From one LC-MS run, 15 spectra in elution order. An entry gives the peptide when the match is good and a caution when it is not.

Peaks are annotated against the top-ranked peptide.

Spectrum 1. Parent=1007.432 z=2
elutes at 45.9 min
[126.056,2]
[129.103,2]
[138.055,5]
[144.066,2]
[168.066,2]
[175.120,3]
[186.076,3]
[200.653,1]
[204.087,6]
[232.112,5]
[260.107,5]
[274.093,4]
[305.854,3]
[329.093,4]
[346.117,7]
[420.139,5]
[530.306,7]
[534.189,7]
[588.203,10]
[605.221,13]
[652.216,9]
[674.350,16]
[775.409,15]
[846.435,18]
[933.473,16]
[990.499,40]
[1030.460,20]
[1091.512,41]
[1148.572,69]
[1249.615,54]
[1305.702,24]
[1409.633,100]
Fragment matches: 175.120: y1; 530.306: y5; 674.350: y7; 775.409: y8; 846.435: y9; 933.473: y10; 990.499: y11; 1148.572: y13; 1249.615: y14; 1409.633: y15; 260.107: b2; 420.139: b3; 534.189: b4; 605.221: b5; 232.112: a2; 346.117: int C[Carbamidomethyl]NA
Plausible peptides:
1) C[Carbamidomethyl]VC[Carbamidomethyl]NAC[Carbamidomethyl]TGTGSATGSGGIQR	0.99
PTMs: carbamidomethylation on C1, carbamidomethylation on C3 and carbamidomethylation on C6
Elemental formula: C75H128N28O31S3
Backbone bonds with an ion: 13 of 19

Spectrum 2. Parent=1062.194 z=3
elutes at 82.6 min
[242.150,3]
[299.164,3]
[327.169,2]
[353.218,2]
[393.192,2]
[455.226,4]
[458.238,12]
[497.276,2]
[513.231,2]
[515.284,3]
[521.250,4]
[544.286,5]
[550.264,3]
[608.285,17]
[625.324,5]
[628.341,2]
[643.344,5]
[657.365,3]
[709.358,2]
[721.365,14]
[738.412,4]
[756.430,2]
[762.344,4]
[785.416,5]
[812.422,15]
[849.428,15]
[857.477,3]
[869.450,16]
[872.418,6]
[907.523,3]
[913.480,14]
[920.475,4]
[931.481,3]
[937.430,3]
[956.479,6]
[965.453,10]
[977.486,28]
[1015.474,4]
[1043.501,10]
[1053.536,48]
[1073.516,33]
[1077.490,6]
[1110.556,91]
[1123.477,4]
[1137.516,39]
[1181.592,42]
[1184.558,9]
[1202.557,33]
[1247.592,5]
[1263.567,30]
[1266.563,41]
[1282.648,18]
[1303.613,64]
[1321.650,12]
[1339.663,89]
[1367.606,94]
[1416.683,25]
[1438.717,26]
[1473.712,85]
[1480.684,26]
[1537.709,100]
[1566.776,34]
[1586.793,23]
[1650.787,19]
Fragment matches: none made
Plausible peptides: no reliable match
Several fragments fit a peptide of similar m/z: IQSGSLGLTEC[Carbamidomethyl]GAQLSQAM[Oxidation]R/2 at m/z 1062.02, with 242.150: b2; 393.192: y3; 521.250: y4; 608.285: y5; 643.344: b7; 721.365: y6; 756.430: b8; 849.428: y7; 857.477: b9; 977.486: y9; 1137.516: y10; 1266.563: y11; 1367.606: y12; 1480.684: y13; 1537.709: y14; 1650.787: y15

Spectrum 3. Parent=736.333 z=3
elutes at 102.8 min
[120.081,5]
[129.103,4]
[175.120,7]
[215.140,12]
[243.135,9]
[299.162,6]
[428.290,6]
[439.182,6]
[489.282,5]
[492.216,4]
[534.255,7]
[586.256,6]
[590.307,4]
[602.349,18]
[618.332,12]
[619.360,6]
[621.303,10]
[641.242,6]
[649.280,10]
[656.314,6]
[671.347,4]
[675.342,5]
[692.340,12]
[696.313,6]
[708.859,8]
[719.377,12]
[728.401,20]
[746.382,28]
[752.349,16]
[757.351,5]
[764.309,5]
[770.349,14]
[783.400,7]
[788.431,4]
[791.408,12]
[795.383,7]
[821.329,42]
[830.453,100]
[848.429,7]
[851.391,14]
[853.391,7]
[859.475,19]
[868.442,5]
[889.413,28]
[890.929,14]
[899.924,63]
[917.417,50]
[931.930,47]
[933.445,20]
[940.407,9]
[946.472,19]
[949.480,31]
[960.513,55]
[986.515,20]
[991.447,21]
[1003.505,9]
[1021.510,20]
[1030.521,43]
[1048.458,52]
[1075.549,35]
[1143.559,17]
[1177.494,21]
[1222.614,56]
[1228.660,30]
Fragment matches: 175.120: y1; 534.255: y4; 649.280: y5; 764.309: y6; 821.329: y7; 991.447: y9; 1048.458: y10; 1177.494: y11; 586.256: b5; 770.349: b7; 917.417: b8; 120.081: Imm-F
Plausible peptides:
1) NREDAPSFLEGGLGDDETER	0.99
PTMs: none
Elemental formula: C90H139N27O38
Backbone bonds with an ion: 11 of 19
Likely also present: EIVPSM[Oxidation]DGHFDTIQELNSR/3 at m/z 735.35, with 243.135: b2; 489.282: y4; 746.382: y6; 960.513: y8; 1075.549: y9; 1222.614: y10

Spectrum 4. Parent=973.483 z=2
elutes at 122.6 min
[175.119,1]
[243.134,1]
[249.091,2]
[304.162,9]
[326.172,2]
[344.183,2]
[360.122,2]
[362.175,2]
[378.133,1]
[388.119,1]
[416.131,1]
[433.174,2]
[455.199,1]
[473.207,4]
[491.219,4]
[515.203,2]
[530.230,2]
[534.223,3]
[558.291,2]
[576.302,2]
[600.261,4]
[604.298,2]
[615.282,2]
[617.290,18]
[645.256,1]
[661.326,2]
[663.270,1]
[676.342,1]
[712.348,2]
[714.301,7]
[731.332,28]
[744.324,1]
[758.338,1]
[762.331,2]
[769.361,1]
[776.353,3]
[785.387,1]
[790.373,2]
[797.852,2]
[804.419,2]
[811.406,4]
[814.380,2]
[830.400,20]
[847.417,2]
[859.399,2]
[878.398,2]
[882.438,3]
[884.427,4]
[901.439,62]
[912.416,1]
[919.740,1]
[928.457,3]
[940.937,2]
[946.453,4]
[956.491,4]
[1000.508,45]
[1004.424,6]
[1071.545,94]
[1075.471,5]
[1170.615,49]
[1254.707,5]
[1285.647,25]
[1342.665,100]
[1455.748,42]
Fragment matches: 175.119: y1; 304.162: y2; 617.290: y5; 731.332: y6; 830.400: y7; 901.439: y8; 1000.508: y9; 1071.545: y10; 1170.615: y11; 1285.647: y12; 1342.665: y13; 1455.748: y14; 243.134: b2; 344.183: b3; 491.219: b4; 604.298: b5; 661.326: b6; 776.353: b7; 946.453: b9; 600.261: y5-NH3; 714.301: y6-NH3; 326.172: b3-H2O; 473.207: b4-H2O; 712.348: b7-CH4SO; 758.338: b7-H2O; 928.457: b9-H2O; 249.091: int TM[Oxidation]; 360.122: int ETM[Oxidation]-H2O; 362.175: int TM[Oxidation]L; 378.133: int ETM[Oxidation]; 433.174: int M[Oxidation]LGD
Plausible peptides:
1) IETM[Oxidation]LGDVAVAVNPTDER	0.99
PTMs: oxidation on M4
Elemental formula: C81H136N22O31S
Backbone bonds with an ion: 14 of 17

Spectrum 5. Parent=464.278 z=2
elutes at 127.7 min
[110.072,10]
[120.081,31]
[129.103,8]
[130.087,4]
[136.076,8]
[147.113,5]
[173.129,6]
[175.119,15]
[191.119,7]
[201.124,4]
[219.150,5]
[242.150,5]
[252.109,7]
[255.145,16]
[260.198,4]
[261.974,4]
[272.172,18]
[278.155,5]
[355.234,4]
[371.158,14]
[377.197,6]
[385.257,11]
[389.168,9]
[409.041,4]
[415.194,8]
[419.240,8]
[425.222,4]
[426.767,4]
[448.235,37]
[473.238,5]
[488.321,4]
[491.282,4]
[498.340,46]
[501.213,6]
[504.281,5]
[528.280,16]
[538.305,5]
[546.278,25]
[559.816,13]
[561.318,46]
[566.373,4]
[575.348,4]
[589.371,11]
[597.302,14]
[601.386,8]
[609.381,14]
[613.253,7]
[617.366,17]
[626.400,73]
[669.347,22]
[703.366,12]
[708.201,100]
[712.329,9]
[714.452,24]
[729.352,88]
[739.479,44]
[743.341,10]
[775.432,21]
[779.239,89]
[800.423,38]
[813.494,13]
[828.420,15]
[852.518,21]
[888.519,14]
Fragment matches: 175.119: y1; 272.172: y2; 385.257: y3; 498.340: y4; 626.400: y5; 739.479: y6; 255.145: y2-NH3; 355.234: int IQL
Plausible peptides:
1) GMIQLLPR	0.99
PTMs: none
Elemental formula: C41H74N12O10S
Backbone bonds with an ion: 6 of 7
Likely also present: REELSNVLAAMR/3 at m/z 463.58, with 377.197: y3; 415.194: b3; 448.235: y4; 528.280: b4; 561.318: y5; 729.352: b6; 828.420: b7

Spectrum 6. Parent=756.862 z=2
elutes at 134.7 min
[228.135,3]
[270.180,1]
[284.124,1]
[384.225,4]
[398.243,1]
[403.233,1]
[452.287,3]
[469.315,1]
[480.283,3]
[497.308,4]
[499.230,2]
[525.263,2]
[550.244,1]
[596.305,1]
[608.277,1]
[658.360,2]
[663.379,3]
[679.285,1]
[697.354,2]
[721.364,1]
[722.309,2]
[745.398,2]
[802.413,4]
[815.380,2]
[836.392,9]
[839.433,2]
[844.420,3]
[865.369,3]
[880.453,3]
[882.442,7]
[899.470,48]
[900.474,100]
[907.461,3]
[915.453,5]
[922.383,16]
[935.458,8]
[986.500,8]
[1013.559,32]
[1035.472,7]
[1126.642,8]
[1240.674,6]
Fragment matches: 525.263: y4; 596.305: y5; 697.354: y6; 844.420: y7; 915.453: y8; 986.500: y9; 284.124: b3
Plausible peptides:
1) DPAGWAAFTAYNTK	0.90
PTMs: none
Elemental formula: C70H97N17O21
Backbone bonds with an ion: 7 of 13

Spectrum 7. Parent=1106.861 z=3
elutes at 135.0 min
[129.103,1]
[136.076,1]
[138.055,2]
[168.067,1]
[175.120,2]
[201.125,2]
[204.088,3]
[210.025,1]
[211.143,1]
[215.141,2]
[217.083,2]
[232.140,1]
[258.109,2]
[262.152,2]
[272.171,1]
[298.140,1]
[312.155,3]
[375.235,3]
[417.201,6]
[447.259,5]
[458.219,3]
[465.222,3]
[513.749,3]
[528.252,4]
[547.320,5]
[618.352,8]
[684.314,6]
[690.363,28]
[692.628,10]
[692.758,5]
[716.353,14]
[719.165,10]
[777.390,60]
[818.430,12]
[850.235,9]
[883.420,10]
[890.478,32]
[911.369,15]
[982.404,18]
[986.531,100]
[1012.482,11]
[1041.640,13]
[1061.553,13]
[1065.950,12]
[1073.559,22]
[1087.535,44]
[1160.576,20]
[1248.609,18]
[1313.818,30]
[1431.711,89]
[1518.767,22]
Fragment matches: 175.120: y1; 262.152: y2; 375.235: y3; 547.320: y5; 618.352: y6; 818.430: y8; 986.531: y10; 1073.559: y11; 1160.576: y12; 1431.711: y15; 716.353: y15++; 1518.767: y16; 217.083: b2; 417.201: b4; 312.155: b3-H2O; 684.314: b7-H2O; 201.125: int LS; 215.141: int TL; 258.109: int GAE; 298.140: int PAE
Plausible peptides:
1) DTLSPSTNGGSLLANDGAESPSSSSPAEAATALSR	0.90
PTMs: none
Elemental formula: C134H220N40O58
Backbone bonds with an ion: 13 of 34

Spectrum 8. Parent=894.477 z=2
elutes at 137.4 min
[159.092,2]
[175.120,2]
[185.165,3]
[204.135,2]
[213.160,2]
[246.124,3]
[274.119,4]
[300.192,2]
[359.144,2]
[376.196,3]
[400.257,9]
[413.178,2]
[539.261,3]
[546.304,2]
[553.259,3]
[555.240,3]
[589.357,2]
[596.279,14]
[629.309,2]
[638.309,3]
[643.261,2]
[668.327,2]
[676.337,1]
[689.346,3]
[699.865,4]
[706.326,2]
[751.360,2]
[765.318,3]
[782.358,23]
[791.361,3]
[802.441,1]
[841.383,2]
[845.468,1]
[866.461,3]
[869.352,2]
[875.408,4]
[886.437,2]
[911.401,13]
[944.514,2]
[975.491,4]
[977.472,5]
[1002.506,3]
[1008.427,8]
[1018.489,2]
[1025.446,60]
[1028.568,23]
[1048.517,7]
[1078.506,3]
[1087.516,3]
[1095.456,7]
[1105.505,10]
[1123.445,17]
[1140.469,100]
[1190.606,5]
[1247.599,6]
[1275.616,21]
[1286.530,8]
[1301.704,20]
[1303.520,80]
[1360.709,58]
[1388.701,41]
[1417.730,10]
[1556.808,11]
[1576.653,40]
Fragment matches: 204.135: y2; 400.257: y4; 546.304: b4; 706.326: b5; 1018.489: b8; 1105.505: b9; 553.259: b9++; 1275.616: b11; 638.309: b11++; 1388.701: b12; 1087.516: b9-H2O; 629.309: b11-H2O++; 1360.709: a12
Plausible peptides:
1) FRLEC[Carbamidomethyl]PSQSLGLPVGK	0.90
PTMs: carbamidomethylation on C5
Elemental formula: C79H130N22O23S
Backbone bonds with an ion: 7 of 15

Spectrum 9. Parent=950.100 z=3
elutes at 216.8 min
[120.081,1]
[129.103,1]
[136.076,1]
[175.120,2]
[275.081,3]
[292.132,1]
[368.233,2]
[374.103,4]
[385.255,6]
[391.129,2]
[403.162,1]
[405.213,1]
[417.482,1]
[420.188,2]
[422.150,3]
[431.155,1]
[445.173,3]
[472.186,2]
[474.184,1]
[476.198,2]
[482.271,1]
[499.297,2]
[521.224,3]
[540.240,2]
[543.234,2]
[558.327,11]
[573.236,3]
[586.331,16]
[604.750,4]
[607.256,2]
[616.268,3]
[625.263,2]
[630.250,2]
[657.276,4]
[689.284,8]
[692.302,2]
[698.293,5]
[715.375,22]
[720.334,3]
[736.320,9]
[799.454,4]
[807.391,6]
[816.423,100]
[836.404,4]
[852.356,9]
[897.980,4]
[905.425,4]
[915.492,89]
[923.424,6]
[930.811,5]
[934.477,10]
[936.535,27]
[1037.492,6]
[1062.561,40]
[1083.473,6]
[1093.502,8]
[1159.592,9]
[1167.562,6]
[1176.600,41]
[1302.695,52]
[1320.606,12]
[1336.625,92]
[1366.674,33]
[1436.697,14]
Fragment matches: 175.120: y1; 385.255: y3; 499.297: y4; 586.331: y5; 715.375: y6; 816.423: y7; 915.492: y8; 1062.561: y9; 1176.600: y10; 1336.625: y11; 391.129: b3; 368.233: y3-NH3; 482.271: y4-NH3; 1159.592: y10-NH3; 374.103: b3-NH3; 472.186: b4-H2O; 573.236: b5-H2O; 604.750: b10-NH3++; 698.293: b12-H2O++; 275.081: int C[Carbamidomethyl]N; 405.213: int KEF; 422.150: int C[Carbamidomethyl]NF; 120.081: Imm-F
Plausible peptides:
1) QDM[Oxidation]VTDKEFDSTVC[Carbamidomethyl]NFVTESNPLR	0.90
PTMs: oxidation on M3 and carbamidomethylation on C14
Elemental formula: C119H186N32O45S2
Backbone bonds with an ion: 11 of 23

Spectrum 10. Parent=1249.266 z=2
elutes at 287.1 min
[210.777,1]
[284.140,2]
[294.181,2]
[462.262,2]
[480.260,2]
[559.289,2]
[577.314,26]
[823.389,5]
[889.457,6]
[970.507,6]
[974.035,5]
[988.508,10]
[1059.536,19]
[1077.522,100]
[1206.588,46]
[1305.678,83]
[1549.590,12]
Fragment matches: none made
Plausible peptides: no confident match

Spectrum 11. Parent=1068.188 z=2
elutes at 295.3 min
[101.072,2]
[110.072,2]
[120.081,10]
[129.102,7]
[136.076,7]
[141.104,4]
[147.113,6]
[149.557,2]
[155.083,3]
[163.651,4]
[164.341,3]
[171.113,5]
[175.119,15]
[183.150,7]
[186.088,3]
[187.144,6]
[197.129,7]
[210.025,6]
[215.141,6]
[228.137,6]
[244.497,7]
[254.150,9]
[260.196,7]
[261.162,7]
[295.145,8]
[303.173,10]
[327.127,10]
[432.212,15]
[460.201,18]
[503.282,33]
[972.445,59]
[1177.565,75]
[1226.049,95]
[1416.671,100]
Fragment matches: none made
Plausible peptides: not identified

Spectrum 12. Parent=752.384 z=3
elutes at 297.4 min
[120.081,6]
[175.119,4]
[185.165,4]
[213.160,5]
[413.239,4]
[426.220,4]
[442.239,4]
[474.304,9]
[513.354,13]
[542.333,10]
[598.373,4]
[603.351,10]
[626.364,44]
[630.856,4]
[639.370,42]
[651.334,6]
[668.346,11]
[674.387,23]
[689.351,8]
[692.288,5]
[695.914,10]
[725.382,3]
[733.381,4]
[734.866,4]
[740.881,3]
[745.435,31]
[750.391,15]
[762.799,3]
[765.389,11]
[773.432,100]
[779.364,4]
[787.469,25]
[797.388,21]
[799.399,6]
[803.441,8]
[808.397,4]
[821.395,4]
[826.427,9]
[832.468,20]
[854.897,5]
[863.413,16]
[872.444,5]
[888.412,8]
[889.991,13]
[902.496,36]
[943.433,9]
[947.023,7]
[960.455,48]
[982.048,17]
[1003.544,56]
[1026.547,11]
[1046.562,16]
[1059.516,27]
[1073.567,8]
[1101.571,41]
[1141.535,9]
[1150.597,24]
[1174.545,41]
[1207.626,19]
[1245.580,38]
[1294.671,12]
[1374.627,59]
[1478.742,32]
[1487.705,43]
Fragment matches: 175.119: y1; 426.220: y3; 668.346: y5; 797.388: y6; 960.455: y7; 1059.516: y8; 1174.545: y9; 1245.580: y10; 1374.627: y11; 1487.705: y12; 808.397: y13++; 213.160: b2; 413.239: b4; 943.433: y7-NH3; 863.413: y14-H2O++; 185.165: a2
Plausible peptides:
1) VLAEVQQLEADVYELEHNR	0.99
PTMs: none
Elemental formula: C98H155N27O34
Backbone bonds with an ion: 13 of 18

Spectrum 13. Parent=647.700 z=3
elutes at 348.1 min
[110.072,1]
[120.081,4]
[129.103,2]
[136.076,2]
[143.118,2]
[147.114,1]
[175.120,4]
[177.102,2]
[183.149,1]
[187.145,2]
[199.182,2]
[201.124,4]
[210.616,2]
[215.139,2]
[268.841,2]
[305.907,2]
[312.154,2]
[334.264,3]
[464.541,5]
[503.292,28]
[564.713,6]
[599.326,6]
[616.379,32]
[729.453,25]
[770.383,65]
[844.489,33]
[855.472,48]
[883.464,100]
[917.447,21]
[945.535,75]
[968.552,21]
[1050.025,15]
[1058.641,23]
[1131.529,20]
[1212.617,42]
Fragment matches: 175.120: y1; 503.292: y4; 616.379: y5; 729.453: y6; 844.489: y7; 945.535: y8; 1058.641: y9; 770.383: b8; 883.464: b9; 1212.617: b12; 143.118: a2; 855.472: a9; 187.145: int LT-CO; 201.124: int LS; 215.139: int LT
Plausible peptides:
1) GLRDEAAGLLTDLLSLQR	0.90
PTMs: none
Elemental formula: C83H145N25O28
Backbone bonds with an ion: 8 of 17

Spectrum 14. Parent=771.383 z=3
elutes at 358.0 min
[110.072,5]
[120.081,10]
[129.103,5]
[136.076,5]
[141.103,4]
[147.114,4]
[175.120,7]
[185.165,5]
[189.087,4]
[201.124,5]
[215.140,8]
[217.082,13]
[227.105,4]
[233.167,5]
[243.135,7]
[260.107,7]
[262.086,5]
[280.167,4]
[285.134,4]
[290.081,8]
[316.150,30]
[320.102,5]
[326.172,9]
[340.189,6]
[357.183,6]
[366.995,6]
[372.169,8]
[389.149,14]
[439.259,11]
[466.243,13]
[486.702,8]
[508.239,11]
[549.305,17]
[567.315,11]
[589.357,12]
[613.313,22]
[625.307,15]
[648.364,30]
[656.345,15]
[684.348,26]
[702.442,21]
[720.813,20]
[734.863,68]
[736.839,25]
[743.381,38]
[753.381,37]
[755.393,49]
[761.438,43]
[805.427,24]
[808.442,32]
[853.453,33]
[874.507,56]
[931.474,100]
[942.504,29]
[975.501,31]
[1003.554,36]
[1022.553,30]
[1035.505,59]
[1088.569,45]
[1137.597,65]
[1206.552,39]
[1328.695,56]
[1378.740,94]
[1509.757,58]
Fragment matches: 147.114: y1; 1137.597: y9; 1378.740: y12; 755.393: y13++; 217.082: b2; 316.150: b3; 129.103: y1-H2O; 189.087: a2; 389.149: int VC[Carbamidomethyl]E; 110.072: Imm-H; 120.081: Imm-F; 136.076: Imm-Y
Plausible peptides:
1) TDVVC[Carbamidomethyl]EVMGLADHYTLFTLK	0.90
PTMs: carbamidomethylation on C5
Elemental formula: C103H162N24O32S2
Backbone bonds with an ion: 6 of 19

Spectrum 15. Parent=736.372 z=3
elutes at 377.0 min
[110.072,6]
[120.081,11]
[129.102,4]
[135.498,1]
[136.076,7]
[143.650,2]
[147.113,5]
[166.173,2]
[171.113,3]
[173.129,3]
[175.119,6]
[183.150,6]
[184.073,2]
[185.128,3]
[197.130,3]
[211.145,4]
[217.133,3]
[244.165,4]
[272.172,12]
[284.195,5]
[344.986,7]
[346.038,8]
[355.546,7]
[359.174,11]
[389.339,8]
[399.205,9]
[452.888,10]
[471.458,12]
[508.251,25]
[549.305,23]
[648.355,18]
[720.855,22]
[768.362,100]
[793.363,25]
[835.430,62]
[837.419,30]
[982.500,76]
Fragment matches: 175.119: y1; 272.172: y2; 835.430: y7; 982.500: y8; 508.251: b5; 768.362: b7; 183.150: int LP-CO; 185.128: int AL; 211.145: int LP; 359.174: int PFN; 110.072: Imm-H; 120.081: Imm-F; 136.076: Imm-Y
Plausible peptides:
1) HADALPYPFNVFSSLFEPR	0.90
PTMs: none
Elemental formula: C105H147N25O28
Backbone bonds with an ion: 6 of 18

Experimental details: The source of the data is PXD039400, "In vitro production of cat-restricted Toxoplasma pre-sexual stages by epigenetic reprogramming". The study covers Homo sapiens and Toxoplasma gondii RH. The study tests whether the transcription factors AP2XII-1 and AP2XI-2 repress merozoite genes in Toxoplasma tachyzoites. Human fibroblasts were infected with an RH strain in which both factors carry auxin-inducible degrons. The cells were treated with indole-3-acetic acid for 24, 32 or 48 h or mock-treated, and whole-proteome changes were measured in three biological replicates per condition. Experimental condition: strain: RH AP2XII-1 mAID / AP2XI-2 mAID; material: infected human foreskin fibroblast cells; genotype: AP2XII-1 and AP2XI-2 conditional double knockdown (auxin-inducible degron); treatment: indole-3-acetic acid (AP2 depletion); time: 48 h; medium: DMEM with 10% fetal bovine serum. Proteins were proteolysed with trypsin. What were the spectra measured on? Q Exactive HF.